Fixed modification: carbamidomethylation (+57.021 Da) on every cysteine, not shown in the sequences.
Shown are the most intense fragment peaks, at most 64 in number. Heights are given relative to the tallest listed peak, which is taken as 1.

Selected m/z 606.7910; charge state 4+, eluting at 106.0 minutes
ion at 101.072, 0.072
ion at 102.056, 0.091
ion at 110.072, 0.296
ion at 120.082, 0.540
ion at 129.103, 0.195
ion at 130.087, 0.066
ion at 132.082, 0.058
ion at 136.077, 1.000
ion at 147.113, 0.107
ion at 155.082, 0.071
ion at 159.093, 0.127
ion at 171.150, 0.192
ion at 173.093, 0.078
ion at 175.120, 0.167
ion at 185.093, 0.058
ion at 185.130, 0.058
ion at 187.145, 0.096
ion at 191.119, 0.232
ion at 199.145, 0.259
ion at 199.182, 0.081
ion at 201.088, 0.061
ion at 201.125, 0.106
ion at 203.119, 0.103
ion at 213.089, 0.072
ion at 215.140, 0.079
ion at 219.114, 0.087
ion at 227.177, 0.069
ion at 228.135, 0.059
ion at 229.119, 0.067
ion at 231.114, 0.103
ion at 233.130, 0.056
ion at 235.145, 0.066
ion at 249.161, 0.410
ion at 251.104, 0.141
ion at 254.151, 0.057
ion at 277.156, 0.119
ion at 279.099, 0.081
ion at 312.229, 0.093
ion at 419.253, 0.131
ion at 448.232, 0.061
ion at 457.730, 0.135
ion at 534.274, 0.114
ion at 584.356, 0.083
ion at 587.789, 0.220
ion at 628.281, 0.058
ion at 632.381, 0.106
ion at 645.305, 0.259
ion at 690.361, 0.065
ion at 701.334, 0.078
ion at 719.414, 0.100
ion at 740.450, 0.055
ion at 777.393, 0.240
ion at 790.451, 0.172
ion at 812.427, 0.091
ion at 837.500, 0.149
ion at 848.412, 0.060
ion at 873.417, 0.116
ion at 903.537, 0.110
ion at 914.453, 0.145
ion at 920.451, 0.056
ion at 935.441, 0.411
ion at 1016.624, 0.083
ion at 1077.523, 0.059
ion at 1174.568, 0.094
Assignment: KLDCQLDYVDPYHSIESWR - confident, 99%
Modifications: only the fixed ones
Formula: C108H158N28O34S
Calculated monoisotopic mass: 2423.1216 Da
Mass error: +5.5 ppm
Bonds covered: 9 of 18
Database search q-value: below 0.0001
From protein: Serine hydrolase (CAALFM_C307700WA, Q5ADX4)
Location: 32-50
Organism: Candida albicans
Observed mass: 2423.135 Da
Stretches of unproven order: K1-Q5, L6-D7, Y8-D10, I15-E16, S17-W18
Marked peaks:
imm Q 101.072
imm E 102.056
imm H 110.072
imm Y 136.077
imm W 159.093
y1 175.120
y3 448.232
y7^2 457.730
y9^2 587.789
b5-NH3 628.281
b5 645.305
y5 690.361
y6 777.393
b7 873.417
y7 914.453
y8 1077.523
y9 1174.568

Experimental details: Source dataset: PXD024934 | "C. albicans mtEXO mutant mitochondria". Origin (species): Candida albicans. Conditions of this sample: material: isolated mitochondria; extract: FASP trypsin digest. The peptides result from digestion with trypsin. Spectra were acquired by HCD fragmentation; the instrument was LTQ Orbitrap Elite.